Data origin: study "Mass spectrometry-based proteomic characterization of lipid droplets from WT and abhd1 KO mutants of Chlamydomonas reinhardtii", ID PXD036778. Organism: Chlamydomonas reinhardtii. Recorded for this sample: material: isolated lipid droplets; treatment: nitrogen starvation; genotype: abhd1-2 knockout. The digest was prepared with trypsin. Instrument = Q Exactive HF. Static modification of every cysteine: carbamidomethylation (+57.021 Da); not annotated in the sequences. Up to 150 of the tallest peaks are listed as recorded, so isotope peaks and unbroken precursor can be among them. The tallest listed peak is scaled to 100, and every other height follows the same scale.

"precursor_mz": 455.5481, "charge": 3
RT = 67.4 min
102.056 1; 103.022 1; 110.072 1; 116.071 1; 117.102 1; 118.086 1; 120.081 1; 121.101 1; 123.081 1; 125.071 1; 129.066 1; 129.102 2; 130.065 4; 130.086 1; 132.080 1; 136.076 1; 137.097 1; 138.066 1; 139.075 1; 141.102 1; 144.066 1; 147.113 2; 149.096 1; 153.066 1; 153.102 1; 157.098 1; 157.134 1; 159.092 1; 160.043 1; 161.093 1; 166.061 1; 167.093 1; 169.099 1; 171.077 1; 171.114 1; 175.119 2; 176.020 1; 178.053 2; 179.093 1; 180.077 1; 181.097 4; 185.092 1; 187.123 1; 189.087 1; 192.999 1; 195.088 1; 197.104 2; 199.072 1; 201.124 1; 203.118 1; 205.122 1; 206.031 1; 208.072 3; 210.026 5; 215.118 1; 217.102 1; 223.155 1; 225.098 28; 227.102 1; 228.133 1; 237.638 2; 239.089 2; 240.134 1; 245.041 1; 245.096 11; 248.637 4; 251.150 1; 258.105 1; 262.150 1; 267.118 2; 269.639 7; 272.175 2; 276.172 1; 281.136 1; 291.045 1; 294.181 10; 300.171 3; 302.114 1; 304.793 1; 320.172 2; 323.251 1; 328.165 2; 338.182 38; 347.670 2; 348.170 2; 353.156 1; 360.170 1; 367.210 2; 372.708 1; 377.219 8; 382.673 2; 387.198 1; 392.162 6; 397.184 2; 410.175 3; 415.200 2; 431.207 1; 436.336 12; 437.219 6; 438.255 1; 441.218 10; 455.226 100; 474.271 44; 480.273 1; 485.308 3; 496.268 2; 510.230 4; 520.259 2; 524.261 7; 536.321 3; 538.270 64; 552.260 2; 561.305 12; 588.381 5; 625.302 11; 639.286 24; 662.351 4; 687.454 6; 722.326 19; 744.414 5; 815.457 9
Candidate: SHIWDTSPM[+15.9949]FK (99%)
Chemical formula: C62H89N15O18S | Precursor error: -0.4 ppm | Backbone bonds with an ion: 9 of 10 | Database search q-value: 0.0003 | Source protein: Uncharacterized protein (CHLRE_16g685400v5, A8ISA5) | Position in protein: 202-212 | Protein's organism: Chlamydomonas reinhardtii | Neutral mass: 1363.622 Da | Residues whose order the peaks leave open: S1-H2
Peak labels: 147.113 is y1; 294.181 is y2; 441.218 is y3; 538.270 is y4; 269.639 is y4^2+; 625.302 is y5; 225.098 is b2; 338.182 is b3; 524.261 is b4; 639.286 is b5; 129.102 is y1-18; 130.086 is y1-17; 276.172 is y2-18; 377.219 is y3-64; 474.271 is y4-64; 520.259 is y4-18; 237.638 is y4-64^2+; 561.305 is y5-64; 662.351 is y6-64; 320.172 is b3-18; 722.326 is b6-18; 197.104 is a2; 496.268 is a4; 157.098 is int SP-28; 161.093 is int TS-28; 171.077 is int TS-18; 185.092 is int SP; 189.087 is int TS; 217.102 is int PM[+15.9949]-28; 223.155 is int HI-28; 245.096 is int PM[+15.9949]; 251.150 is int HI; 272.175 is int IW-28; 300.171 is int IW; 302.114 is int WD; 392.162 is int PM[+15.9949]F; 415.200 is int IWD; 552.260 is int HIWD; 110.072 is immonium H; 120.081 is immonium F; 159.092 is immonium W